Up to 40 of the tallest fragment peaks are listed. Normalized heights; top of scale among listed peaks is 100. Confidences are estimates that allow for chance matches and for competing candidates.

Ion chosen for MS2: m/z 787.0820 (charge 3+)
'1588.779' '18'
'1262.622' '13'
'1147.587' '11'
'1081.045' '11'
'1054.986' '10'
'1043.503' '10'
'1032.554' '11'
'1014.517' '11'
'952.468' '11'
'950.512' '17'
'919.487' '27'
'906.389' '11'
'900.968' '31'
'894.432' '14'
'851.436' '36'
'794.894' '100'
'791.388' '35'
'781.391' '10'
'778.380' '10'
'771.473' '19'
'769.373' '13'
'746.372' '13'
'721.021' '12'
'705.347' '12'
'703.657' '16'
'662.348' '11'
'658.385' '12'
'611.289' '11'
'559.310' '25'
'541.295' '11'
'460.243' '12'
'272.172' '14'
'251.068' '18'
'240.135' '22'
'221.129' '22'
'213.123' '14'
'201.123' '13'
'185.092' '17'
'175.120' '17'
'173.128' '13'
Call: TTEKVVLPTQDDIKEETIGSR - 0.99
Modifications: none
Molecular formula: C100H171N27O38
Theoretical neutral mass: 2358.2278 Da
Precursor error: -1.6 ppm
Explained intensity: 61%
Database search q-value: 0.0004
Labelled peaks:
'1588.779' '18' y14
'1262.622' '13' y11
'1147.587' '11' y10
'1081.045' '11' ?
'1054.986' '10' ?
'1043.503' '10' ?
'1032.554' '11' y9
'1014.517' '11' ?
'952.468' '11' ?
'950.512' '17' y17++
'919.487' '27' y8
'906.389' '11' ?
'900.968' '31' y16++
'894.432' '14' ?
'851.436' '36' y15++
'794.894' '100' y14++
'791.388' '35' y7
'781.391' '10' ?
'778.380' '10' ?
'771.473' '19' b7
'769.373' '13' ?
'746.372' '13' y13++
'721.021' '12' ?
'705.347' '12' ?
'703.657' '16' ?
'662.348' '11' y6
'658.385' '12' b6
'611.289' '11' ?
'559.310' '25' b5
'541.295' '11' b5-H2O
'460.243' '12' b4
'272.172' '14' ?
'251.068' '18' ?
'240.135' '22' ?
'221.129' '22' ?
'213.123' '14' ?
'201.123' '13' ?
'185.092' '17' b2-H2O
'175.120' '17' y1
'173.128' '13' ?

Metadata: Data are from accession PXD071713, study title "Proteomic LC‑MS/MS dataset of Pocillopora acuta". The sample was obtained from Pocillopora acuta. Recorded for this sample: material: whole larvae (pool of 10); time: planula larva. Digest: trypsin. How were the spectra acquired? On Q Exactive HF, using HCD.